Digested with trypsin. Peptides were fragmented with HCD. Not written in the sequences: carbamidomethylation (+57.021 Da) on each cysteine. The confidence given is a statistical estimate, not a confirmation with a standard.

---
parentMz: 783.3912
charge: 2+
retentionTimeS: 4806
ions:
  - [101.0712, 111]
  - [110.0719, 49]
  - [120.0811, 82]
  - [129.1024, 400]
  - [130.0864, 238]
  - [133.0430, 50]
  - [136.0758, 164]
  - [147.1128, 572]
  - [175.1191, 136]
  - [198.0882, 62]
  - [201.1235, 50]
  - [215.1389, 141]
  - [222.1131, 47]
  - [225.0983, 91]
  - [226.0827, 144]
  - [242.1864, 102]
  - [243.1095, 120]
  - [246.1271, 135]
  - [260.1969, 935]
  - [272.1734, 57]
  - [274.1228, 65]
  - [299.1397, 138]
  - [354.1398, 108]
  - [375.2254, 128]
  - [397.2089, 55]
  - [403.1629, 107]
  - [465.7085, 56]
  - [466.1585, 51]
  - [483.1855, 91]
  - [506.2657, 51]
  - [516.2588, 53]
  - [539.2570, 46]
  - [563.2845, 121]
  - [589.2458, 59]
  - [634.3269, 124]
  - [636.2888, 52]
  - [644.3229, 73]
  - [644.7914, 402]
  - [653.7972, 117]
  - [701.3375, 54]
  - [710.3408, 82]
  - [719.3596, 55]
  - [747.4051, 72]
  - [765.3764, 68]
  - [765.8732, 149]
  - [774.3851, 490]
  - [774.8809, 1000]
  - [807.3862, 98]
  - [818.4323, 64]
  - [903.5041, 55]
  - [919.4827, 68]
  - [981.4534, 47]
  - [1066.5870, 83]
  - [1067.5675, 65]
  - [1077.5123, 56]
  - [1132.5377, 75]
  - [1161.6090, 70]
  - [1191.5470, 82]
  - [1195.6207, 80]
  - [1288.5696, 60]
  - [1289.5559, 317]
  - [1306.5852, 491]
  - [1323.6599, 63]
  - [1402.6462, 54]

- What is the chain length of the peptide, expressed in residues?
  The peptide is 12 residues long.

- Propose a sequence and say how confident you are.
  QNQEYQRLMDIK 0.99

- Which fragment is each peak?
  147.1128 y1
260.1969 y2
375.2254 y3
506.2657 y4
903.5041 y7
1066.5870 y8
1195.6207 y9
1323.6599 y10
719.3596 y11++
243.1095 b2
1191.5470 b9
1306.5852 b10
653.7972 b10++
710.3408 b11++
129.1024 y1-H2O
130.0864 y1-NH3
242.1864 y2-H2O
225.0983 b2-H2O
226.0827 b2-NH3
354.1398 b3-NH3
483.1855 b4-NH3
465.7085 b7-NH3++
1288.5696 b10-H2O
1289.5559 b10-NH3
644.7914 b10-H2O++
1402.6462 b11-NH3
701.3375 b11-H2O++
101.0712 a1
774.3851 precursor-H2O++
774.8809 precursor-NH3++
516.2588 internal RLMD
136.0758 imm(Y)

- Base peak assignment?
  You are looking at precursor-NH3++ at m/z 774.8809, which corresponds to the whole peptide after loss of ammonia.